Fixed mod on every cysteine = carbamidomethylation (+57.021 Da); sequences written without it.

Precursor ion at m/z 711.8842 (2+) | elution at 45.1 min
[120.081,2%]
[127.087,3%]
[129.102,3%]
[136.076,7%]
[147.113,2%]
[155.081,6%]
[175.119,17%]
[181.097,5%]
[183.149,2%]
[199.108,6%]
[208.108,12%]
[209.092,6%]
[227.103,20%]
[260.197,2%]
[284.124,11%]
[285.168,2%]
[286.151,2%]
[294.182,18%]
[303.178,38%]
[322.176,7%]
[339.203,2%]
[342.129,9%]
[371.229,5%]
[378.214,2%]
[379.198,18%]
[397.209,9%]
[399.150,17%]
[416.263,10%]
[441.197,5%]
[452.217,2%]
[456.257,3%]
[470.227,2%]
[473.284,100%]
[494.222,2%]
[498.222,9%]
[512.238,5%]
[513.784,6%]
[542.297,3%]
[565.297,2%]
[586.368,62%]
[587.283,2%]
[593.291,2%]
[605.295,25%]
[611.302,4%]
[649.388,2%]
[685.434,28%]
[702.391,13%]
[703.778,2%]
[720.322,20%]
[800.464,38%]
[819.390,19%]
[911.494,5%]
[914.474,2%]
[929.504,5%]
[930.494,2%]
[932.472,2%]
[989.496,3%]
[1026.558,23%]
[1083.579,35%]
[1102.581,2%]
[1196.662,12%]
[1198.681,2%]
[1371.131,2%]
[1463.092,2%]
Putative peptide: Q[Deamidated]PIGPEDVLGLQR - 99%
Chemical formula: C62H103N17O21
Theoretical neutral mass: 1421.7514 Da
Explained intensity: 84%
From protein: Protein unc-119 homolog A (UNC119, Q13432)
What each peak is: 127.087 is int(GP-CO) | 155.081 is int(GP) | 175.119 is y1 | 199.108 is a2 | 209.092 is b2-H2O | 227.103 is b2 | 284.124 is int(GPE) | 285.168 is y2-H2O | 286.151 is y2-NH3 | 303.178 is y2 | 322.176 is b3-H2O | 342.129 is int(PED) | 379.198 is b4-H2O | 397.209 is b4 | 399.150 is int(GPED) | 416.263 is y3 | 441.197 is int(PEDV) | 456.257 is y4-NH3 | 473.284 is y4 | 513.784 is y9^2 | 542.297 is y10^2 | 586.368 is y5 | 605.295 is b6-H2O | 611.302 is int(PEDVLG) | 685.434 is y6 | 720.322 is b7-H2O | 800.464 is y7 | 819.390 is b8-H2O | 911.494 is y8-H2O | 929.504 is y8 | 932.472 is b9-H2O | 989.496 is b10-H2O | 1026.558 is y9 | 1083.579 is y10 | 1102.581 is b11-H2O | 1196.662 is y11

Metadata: Species sampled: Homo sapiens. Enzyme used for proteolysis: trypsin. Which fragmentation method? HCD.